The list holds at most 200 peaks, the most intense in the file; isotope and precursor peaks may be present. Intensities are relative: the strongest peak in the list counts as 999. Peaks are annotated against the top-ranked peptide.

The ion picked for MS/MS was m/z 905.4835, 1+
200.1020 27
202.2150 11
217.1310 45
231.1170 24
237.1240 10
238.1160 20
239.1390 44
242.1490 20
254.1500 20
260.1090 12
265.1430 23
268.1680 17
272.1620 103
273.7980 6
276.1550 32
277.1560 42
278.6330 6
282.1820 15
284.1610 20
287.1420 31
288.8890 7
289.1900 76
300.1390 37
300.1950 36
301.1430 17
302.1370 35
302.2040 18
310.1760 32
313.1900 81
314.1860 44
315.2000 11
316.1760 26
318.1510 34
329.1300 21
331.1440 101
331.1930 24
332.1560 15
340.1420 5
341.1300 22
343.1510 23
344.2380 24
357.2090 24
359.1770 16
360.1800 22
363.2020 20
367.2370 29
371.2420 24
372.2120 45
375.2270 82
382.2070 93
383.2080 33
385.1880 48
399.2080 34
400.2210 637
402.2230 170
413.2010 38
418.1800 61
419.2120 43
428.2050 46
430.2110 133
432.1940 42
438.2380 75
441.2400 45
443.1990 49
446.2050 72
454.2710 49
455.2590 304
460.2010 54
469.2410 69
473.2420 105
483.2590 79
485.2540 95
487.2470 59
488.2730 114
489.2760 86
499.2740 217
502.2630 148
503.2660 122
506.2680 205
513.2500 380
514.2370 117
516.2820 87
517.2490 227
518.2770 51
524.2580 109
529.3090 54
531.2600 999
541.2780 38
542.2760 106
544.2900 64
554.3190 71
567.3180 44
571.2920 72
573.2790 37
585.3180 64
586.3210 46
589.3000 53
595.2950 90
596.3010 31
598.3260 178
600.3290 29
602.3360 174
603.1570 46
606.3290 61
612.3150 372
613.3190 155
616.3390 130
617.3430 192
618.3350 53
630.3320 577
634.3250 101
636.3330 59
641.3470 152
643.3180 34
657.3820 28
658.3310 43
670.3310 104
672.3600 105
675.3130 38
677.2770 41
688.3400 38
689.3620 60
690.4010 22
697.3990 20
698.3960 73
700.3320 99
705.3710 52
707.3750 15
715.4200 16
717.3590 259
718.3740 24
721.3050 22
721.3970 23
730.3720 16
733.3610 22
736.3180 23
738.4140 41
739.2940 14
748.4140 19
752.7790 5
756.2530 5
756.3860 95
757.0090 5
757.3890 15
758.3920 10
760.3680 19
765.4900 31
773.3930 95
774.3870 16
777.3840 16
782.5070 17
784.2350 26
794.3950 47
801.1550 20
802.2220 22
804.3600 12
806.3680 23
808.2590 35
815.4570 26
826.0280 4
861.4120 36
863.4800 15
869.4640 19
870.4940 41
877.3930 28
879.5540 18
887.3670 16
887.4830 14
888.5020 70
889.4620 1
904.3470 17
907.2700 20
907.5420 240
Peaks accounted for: 200.1020 -> int(AQ), 231.1170 -> int(MV), 260.1090 -> int(QM), 272.1620 -> b3, 276.1550 -> y3, 300.1390 -> int(MVS-H2O), 301.1430 -> int(MVS-H2O) iso1, 313.1900 -> int(LAQ), 318.1510 -> int(MVS), 331.1440 -> int(AQM), 357.2090 -> y4-H2O, 359.1770 -> int(QMV), 375.2270 -> y4, 382.2070 -> b4-H2O, 383.2080 -> b4-H2O iso1, 400.2210 -> b4, 430.2110 -> int(AQMV), 446.2050 -> int(QMVS), 503.2660 -> a5, 506.2680 -> y5, 513.2500 -> b5-H2O, 514.2370 -> b5-NH3, 531.2600 -> b5, 602.3360 -> a6, 612.3150 -> b6-H2O, 613.3190 -> b6-H2O iso1, 630.3320 -> b6, 634.3250 -> y6, 688.3400 -> y7-NH3, 689.3620 -> a7, 700.3320 -> b7-NH3, 705.3710 -> y7, 717.3590 -> b7, 718.3740 -> b7 iso1, 756.3860 -> b8-H2O, 757.3890 -> b8-H2O iso1, 758.3920 -> b8-H2O iso2, 774.3870 -> b8, 887.4830 -> p-H2O
Candidate: SLAQMVSGL, 99%
Calculated monoisotopic mass: 904.4688 Da; Matched intensity: 45%; Cleavages seen: 7 of 8; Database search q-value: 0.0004; Species: Homo sapiens

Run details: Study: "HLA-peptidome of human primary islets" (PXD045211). Source species: Homo sapiens. Conditions of this sample: material: pancreatic islets; clinical group: non-diabetic donor; treatment: none (untreated); extract: HLA class I-bound peptides (W6/32 immunoprecipitation). Measurement was carried out with no protease digestion. Instrument of acquisition: timsTOF SCP.